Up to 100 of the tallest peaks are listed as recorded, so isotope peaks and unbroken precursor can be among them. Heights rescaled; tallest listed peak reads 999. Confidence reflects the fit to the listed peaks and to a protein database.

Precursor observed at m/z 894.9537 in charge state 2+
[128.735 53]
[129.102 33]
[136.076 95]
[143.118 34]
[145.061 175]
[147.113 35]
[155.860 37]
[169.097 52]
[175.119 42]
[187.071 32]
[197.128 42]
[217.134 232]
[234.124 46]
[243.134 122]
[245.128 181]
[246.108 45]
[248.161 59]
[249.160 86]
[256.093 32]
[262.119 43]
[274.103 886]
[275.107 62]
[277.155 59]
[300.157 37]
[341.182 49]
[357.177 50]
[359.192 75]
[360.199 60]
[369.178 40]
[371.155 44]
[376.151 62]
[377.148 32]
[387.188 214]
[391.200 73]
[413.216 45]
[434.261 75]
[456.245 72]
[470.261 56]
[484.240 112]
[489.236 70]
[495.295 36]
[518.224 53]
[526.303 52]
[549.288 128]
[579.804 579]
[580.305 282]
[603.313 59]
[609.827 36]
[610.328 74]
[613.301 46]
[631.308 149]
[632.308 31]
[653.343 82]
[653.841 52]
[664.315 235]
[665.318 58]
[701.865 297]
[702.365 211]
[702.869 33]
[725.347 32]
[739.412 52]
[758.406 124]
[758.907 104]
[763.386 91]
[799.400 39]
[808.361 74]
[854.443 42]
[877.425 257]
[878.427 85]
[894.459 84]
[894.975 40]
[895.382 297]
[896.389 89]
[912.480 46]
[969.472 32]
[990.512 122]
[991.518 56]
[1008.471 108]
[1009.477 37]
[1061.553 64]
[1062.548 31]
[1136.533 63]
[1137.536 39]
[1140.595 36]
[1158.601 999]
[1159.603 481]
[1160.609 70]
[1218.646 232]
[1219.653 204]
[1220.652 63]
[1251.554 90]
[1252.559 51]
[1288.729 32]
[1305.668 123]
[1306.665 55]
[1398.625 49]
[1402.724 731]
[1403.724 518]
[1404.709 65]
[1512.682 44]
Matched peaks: y1 +K at 147.113, y2 +T at 248.161, y4 +SV at 434.261, y5 +D at 549.288, y6 +N[Deamidated] at 664.315, y7 +V at 763.386, y8 +N at 877.425, y9 +I at 990.512, y10 +A at 1061.553, y11 +P at 1158.601, y11²⁺ at 579.804, y12 +F at 1305.668, y12²⁺ at 653.343, y13 +P at 1402.724, y13²⁺ at 701.865, y14²⁺ +L at 758.406, b2 +SG at 145.061, b3 +E at 274.103, b4 +L at 387.188, b5 +P at 484.240, b6 +F at 631.308, b8 +PA at 799.400, b9 +I at 912.480, y1-H2O at 129.102, y11-H2O at 1140.595, b3-H2O at 256.093, b4-H2O at 369.178, b6-H2O at 613.301, a3 at 246.108, a4 at 359.192, a5 at 456.245, a6 at 603.313, int PA at 169.097, int GE at 187.071, int PF-CO at 217.134, int EL at 243.134, int PF at 245.128, int GEL at 300.157, int PFPA at 413.216, int PAINV at 495.295, int PFPAI at 526.303, b3 M+1 at 275.107, y11²⁺ M+1 at 580.305, b6 M+1 at 632.308, y12²⁺ M+1 at 653.841, y6 M+1 at 665.318, y13²⁺ M+1 at 702.365, y13²⁺ M+2 at 702.869, y14²⁺ M+1 at 758.907, y8 M+1 at 878.427, y9 M+1 at 991.518, y10 M+1 at 1062.548, y11 M+1 at 1159.603, y11 M+2 at 1160.609, y12 M+1 at 1306.665, y13 M+1 at 1403.724
Top candidate: SGELPFPAINVN[Deamidated]DSVTK (prob. 0.99)
Modified residues: deamidation on N12
Elemental formula: C79H125N19O28
Calculated monoisotopic mass: 1787.8941 Da
Neutral mass: 1787.893 Da

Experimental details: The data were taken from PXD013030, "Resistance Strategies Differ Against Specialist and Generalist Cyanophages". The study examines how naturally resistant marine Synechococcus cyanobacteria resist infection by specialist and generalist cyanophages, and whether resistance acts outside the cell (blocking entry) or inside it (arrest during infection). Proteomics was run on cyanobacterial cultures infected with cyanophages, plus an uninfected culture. Recorded for this sample: organism: Synechococcus; treatment: cyanophage infection. The sample was digested using trypsin. The mass spectrometer used was Q Exactive, with HCD as the fragmentation method.